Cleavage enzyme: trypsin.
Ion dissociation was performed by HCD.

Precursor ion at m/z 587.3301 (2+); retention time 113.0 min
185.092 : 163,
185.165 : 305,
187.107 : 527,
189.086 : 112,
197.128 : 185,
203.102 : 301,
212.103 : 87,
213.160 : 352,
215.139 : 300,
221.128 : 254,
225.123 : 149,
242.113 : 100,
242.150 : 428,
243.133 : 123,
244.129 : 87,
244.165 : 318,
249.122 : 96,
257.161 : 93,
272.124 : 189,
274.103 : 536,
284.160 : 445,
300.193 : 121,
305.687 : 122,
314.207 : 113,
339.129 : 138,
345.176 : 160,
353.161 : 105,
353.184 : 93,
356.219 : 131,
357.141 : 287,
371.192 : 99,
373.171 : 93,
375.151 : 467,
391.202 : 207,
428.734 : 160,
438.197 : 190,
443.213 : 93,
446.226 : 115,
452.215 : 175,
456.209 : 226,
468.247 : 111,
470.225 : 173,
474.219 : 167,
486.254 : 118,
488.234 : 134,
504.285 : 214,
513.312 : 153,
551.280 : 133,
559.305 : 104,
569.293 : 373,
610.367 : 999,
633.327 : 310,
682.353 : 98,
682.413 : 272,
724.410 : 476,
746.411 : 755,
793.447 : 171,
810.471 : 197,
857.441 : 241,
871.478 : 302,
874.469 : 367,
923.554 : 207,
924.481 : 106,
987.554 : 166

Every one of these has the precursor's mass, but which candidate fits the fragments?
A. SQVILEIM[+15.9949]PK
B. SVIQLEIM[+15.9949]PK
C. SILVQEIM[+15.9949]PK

The answer is B.

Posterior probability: 99%
Fragment assignments: 187.107 = b2, 244.165 = y2, 300.193 = b3, 353.184 = QLE-H2O internal, 356.219 = LEI internal, 371.192 = QLE internal, 391.202 = y3, 428.734 = y7-H2O²⁺, 504.285 = y4, 633.327 = y5, 682.413 = y6-CH4SO, 746.411 = y6, 810.471 = y7-CH4SO, 857.441 = y7-NH3, 874.469 = y7, 923.554 = y8-CH4SO, 987.554 = y8